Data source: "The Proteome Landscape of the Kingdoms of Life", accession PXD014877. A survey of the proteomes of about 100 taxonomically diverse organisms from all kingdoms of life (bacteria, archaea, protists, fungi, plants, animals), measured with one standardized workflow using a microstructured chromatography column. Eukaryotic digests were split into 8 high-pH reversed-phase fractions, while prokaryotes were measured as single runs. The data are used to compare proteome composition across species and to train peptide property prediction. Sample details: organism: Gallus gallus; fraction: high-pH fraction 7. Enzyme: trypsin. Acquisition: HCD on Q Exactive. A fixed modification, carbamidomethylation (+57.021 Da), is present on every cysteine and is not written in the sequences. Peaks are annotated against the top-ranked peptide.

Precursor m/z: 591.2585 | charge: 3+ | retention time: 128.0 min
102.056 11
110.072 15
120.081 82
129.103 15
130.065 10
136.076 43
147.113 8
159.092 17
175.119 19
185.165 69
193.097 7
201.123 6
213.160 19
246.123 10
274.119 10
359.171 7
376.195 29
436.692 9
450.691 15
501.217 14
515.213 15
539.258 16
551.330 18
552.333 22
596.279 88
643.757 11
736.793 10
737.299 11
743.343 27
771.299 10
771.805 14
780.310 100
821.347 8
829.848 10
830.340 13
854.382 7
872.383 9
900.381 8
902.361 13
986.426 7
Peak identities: 175.12: y1, 376.20: y3, 539.26: y4, 596.28: y5, 743.34: y6, 872.38: y7, 436.69: y7 2+, 986.43: y8, 643.76: y10 2+, 736.79: y11 2+, 780.31: y12 2+, 829.85: y13 2+, 213.16: b2, 900.38: b7, 359.17: y3-NH3, 854.38: y7-H2O, 771.30: y12-H2O 2+, 771.81: y12-NH3 2+, 821.35: y13-NH3 2+, 185.17: a2, 246.12: int. SW-CO, 274.12: int. SW, 102.06: imm. E, 120.08: imm. F, 136.08: imm. Y, 159.09: imm. W, 737.30: y11 2+ isotope
Proposed peptide: LVSWYDNEFGYSNR with a sodium ion in place of a proton (+21.982 Da); the site is not settled
Match confidence: fairly high
Other possibilities: none
Observed mass: 1770.754 Da